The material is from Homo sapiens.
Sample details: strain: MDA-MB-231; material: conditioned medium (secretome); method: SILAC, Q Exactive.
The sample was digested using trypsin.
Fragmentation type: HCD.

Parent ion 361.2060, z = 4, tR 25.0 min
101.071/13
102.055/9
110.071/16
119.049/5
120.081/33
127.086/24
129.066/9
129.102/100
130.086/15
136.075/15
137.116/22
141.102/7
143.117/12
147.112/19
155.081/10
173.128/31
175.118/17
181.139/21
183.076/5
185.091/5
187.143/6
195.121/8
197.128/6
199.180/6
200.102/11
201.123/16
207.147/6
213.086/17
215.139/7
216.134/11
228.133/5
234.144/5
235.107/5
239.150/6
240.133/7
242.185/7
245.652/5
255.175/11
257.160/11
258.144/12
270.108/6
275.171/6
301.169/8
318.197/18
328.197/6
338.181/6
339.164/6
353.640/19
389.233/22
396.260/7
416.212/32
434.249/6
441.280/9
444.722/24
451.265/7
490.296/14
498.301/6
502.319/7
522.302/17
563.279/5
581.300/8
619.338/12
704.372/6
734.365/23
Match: LKAQLGPDESKQK (confidence 99%)
Matched intensity: 39%
Bond coverage: 9 of 12
Taxon: Homo sapiens
Neutral mass: 1440.795 Da
Order not shown by the fragments: L1-K2, A3-Q4, S10-K11
Assigned peaks:
m/z 101.07: Q immonium
m/z 102.06: E immonium
m/z 129.10: y(1)-H2O
m/z 130.09: y(1)-NH3
m/z 147.11: y(1)
m/z 242.19: b(2)
m/z 245.65: y(4)²⁺
m/z 257.16: y(2)-H2O
m/z 258.14: y(2)-NH3
m/z 270.11: int. GPD
m/z 275.17: y(2)
m/z 301.17: y(5)-H2O²⁺
m/z 328.20: int. KAQ
m/z 416.21: y(7)²⁺
m/z 441.28: b(4)
m/z 444.72: y(8)²⁺
m/z 490.30: y(4)
m/z 619.34: y(5)
m/z 734.37: y(6)